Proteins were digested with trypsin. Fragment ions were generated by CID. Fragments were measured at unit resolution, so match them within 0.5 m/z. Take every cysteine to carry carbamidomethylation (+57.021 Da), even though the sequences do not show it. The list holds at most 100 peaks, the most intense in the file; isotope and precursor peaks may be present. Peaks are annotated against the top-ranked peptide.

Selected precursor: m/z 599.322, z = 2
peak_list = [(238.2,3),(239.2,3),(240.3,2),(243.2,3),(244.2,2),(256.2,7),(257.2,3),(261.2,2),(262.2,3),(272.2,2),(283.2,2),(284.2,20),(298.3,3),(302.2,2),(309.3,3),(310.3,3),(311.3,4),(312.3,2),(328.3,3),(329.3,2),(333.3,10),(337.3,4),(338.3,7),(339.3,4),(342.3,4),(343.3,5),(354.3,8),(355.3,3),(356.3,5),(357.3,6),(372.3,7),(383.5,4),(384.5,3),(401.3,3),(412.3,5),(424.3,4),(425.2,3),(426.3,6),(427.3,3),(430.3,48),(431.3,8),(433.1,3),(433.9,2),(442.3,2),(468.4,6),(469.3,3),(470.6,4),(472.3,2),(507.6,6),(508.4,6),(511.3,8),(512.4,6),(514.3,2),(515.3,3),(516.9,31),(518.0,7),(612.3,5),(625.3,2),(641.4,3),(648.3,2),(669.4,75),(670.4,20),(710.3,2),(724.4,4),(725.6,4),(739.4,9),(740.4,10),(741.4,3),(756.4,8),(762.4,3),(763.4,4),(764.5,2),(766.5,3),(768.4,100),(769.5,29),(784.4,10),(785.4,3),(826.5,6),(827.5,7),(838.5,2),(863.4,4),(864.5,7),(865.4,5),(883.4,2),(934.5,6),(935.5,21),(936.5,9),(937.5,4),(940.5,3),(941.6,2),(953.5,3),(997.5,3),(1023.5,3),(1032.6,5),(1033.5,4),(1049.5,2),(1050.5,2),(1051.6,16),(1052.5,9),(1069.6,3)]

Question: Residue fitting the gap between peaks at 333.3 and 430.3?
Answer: The interval measures 97.0 and matches proline (P), residue mass 97.1.

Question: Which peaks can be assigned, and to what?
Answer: 333.3 y2, 354.3 b3-H2O, 372.3 b3, 412.3 y3-H2O, 430.3 y3, 431.3 y3 13C, 511.3 y4-H2O, 669.4 b6, 670.4 b6 13C, 740.4 a7, 768.4 b7, 769.5 b7 13C, 826.5 y7, 940.5 y8, 941.6 y8 13C, 1051.6 b9, 1052.5 b9 13C

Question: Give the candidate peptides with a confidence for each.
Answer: TRNPAEVPWK
Reliability: 0.99
Could also be: none

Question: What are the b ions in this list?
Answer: b3, b6, b7 and b9.

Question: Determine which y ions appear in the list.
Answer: y2, y3, y7 and y8.

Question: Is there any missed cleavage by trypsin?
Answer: The missed-cleavage count is 1, with no cut after R2.